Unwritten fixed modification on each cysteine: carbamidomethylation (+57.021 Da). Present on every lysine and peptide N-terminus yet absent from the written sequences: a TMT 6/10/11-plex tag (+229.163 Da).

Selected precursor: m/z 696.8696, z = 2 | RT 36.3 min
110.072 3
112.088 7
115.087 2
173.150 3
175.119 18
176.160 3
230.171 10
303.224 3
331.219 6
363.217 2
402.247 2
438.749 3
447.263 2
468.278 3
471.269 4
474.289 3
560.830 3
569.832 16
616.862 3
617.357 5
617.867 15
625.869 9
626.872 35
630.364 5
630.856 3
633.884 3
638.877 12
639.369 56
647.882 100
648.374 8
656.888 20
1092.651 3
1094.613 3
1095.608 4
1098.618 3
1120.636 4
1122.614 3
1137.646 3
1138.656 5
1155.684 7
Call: THTRVS[+79.9663]VQR
ID confidence: high
Mods: phosphorylation on S6
Molecular formula: C52[13C]4H99N19[15N]O19P
Theoretical neutral mass: 1391.7238 Da
Matched intensity: 42%
Source protein: Small ribosomal subunit protein uS5 (Rps2, P25444)
Position in protein: 276-284
Precursor neutral mass: 1391.725 Da
Stretches of unproven order: T3-R4, V5-S6, V7-Q8
Peak annotations: {"110.072": "imm(H)", "112.088": "imm(R-NH3)", "175.119": "y1", "230.171": "tag ion", "303.224": "a1", "331.219": "b1", "363.217": "b4++", "402.247": "y3", "447.263": "b6-H3PO4++", "468.278": "b2", "471.269": "y4-H3PO4", "560.830": "b8-H3PO4++", "647.882": "precursor-H3PO4++", "1120.636": "b8-H3PO4"}

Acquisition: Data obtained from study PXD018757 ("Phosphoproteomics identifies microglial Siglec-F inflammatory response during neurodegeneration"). Source organism: Mus musculus. Urea lysis, trypsin digestion, TMT 6/10-plex labelling, pTyr IP plus IMAC, pSer/pThr motif IP, high-pH fractionation, Fe-NTA; nanoLC-MS/MS on Q Exactive Plus/HF-X Orbitrap, HCD. Recorded for this sample: method: TMT labelled, phosphopeptide enrichment, LC-MS/MS. Proteins were digested with trypsin. The method of fragmentation was HCD.